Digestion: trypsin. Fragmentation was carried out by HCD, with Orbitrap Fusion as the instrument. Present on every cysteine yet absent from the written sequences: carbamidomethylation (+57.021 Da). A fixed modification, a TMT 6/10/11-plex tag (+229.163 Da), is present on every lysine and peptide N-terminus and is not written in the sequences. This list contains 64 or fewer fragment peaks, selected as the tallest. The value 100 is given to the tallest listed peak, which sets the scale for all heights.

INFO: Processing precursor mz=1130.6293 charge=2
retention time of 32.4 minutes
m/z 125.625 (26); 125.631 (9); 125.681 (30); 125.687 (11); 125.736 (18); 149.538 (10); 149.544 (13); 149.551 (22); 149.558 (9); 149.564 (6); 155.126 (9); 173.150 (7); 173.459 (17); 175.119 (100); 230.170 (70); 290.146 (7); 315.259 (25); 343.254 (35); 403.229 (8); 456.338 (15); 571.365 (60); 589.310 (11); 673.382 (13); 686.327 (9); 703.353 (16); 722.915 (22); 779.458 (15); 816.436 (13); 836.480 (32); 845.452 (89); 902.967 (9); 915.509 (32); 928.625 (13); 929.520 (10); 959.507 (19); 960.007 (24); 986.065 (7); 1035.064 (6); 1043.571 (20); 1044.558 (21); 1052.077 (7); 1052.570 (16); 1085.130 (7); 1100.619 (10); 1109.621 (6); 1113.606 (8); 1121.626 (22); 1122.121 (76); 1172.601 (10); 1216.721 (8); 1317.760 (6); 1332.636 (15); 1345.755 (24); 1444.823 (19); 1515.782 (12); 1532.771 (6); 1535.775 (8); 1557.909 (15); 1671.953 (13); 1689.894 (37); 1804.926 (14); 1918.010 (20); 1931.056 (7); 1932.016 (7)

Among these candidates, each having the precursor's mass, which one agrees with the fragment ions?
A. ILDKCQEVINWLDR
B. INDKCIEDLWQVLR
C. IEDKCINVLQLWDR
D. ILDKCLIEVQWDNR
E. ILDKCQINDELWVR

A, which is ILDKCQEVINWLDR.

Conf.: very strong
Peaks accounted for: 175.119 = y1; 230.170 = cleaved tag; 290.146 = y2; 315.259 = a1; 343.254 = b1; 403.229 = y3; 456.338 = b2; 571.365 = b3; 589.310 = y4; 673.382 = b7++; 686.327 = y5-NH3; 703.353 = y5; 722.915 = b8++; 779.458 = b9++; 816.436 = y6; 836.480 = b10++; 845.452 = y11++; 902.967 = y12++; 915.509 = y7; 928.625 = b4; 929.520 = b11++; 959.507 = y13++; 960.007 = y13++ isotope; 986.065 = b12++; 1035.064 = b13-NH3++; 1043.571 = b13++; 1121.626 = p-H2O++; 1122.121 = p-NH3++; 1172.601 = y9; 1216.721 = b6; 1317.760 = a7; 1332.636 = y10; 1345.755 = b7; 1444.823 = b8; 1557.909 = b9; 1671.953 = b10; 1689.894 = y11; 1804.926 = y12; 1918.010 = y13